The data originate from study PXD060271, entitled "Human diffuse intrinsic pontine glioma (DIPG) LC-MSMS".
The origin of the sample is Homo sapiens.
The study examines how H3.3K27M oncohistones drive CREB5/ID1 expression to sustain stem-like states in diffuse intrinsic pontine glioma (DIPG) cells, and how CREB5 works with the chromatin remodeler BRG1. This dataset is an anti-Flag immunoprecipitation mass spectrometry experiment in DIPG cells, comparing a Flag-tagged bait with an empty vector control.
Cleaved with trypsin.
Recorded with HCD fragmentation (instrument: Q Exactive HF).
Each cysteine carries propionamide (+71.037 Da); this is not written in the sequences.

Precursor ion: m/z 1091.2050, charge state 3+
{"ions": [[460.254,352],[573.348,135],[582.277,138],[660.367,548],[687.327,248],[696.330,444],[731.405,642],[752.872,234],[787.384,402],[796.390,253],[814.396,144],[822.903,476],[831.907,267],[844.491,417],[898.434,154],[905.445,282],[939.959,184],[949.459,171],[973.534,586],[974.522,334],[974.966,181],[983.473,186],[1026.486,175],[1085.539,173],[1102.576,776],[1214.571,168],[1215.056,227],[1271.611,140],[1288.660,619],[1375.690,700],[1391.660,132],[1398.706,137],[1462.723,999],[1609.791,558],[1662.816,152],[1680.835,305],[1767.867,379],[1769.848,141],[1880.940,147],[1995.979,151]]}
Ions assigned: 460.254 [y4], 660.367 [y6], 731.405 [y7], 844.491 [y8], 973.534 [y9], 1102.576 [y10], 1288.660 [y11], 1375.690 [y12], 1462.723 [y13], 1609.791 [y14], 1680.835 [y15], 1767.867 [y16], 1880.940 [y17], 1995.979 [y18], 1398.706 [y26(2+)], 898.434 [b9], 1026.486 [b11], 582.277 [b12(2+)], 1391.660 [b14], 696.330 [b14(2+)], 752.872 [b15(2+)], 796.390 [b16(2+)], 1662.816 [b17], 831.907 [b17(2+)], 905.445 [b18(2+)], 1214.571 [b23(2+)], 687.327 [b14-18(2+)], 787.384 [b16-18(2+)], 822.903 [b17-18(2+)], 939.959 [b19-18(2+)], 983.473 [b20-18(2+)], 1085.539 [precursor-17(3+)]
Suggested sequence: ETSSALTHAGAHLDLSAFSSWEELASLGLDR (secure)
PTMs: none | Elemental formula: C142H219N39O50 | Calculated mass: 3270.5793 Da | Error: +4.2 ppm | Backbone bonds with an ion: 18 of 30 | Protein's organism: Homo sapiens | Order not shown by the fragments: E1-A5, L6-A9, G10-A11, S26-L27, G28-R31